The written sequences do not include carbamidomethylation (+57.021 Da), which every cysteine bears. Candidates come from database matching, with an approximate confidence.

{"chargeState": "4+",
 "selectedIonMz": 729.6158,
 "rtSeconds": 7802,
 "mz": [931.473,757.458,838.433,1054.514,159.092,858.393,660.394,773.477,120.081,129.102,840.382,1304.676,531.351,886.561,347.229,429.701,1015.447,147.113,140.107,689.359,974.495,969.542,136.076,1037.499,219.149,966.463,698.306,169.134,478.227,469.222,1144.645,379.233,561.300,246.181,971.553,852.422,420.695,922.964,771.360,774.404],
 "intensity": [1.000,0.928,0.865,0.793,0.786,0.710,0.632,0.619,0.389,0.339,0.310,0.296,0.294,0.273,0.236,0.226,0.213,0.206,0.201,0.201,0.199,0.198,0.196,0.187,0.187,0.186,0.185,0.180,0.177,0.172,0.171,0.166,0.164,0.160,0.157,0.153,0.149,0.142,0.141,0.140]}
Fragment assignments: {"immonium F": 120.081, "y1-H2O+": 129.102, "y1+": 147.113, "immonium W": 159.092, "a2+": 219.149, "y2+": 246.181, "y3+": 347.229, "b7-H2O++": 420.695, "b7++": 429.701, "b8-H2O++": 469.222, "b8++": 478.227, "y4+": 531.351, "y5+": 660.394, "b6+": 771.360, "y6+": 773.477, "y12++": 774.404, "y14++": 838.433, "b7-H2O+": 840.382, "b7+": 858.393, "y7+": 886.561, "y15-NH3++": 922.964, "y15++": 931.473, "b17++": 1015.447, "b9+": 1054.514, "y9+": 1144.645, "y10+": 1304.676}
Top candidate: FVIHCNSPVWGADKCEELLEK(+56.03)TVK
Estimated probability: 0.90
Alternatives: none in contention
Modified residues: propionylation on K21
Calculated monoisotopic mass: 2914.4357 Da
Share of listed intensity explained: 74%
Backbone bonds with an ion: 15 of 23
Protein match: Core histone macro-H2A.1 (MACROH2A1, O75367)
Position in protein: 269-292
Protein's organism: Homo sapiens
Observed mass: 2914.434 Da
Residues the ladder does not order: F1-N6, G11-A12, D13-K14

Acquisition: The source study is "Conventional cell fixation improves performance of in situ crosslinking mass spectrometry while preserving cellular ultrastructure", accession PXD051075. The study's record names Escherichia coli and Homo sapiens. Experimental condition: strain: A549; material: cells; treatment: no fixation; dose: 1 mM labeling reagent; time: 30 min labeling; medium: Ham's F-12K with 10% FBS. The peptides result from digestion with trypsin. Fragmentation was carried out by HCD, with Orbitrap Eclipse as the instrument.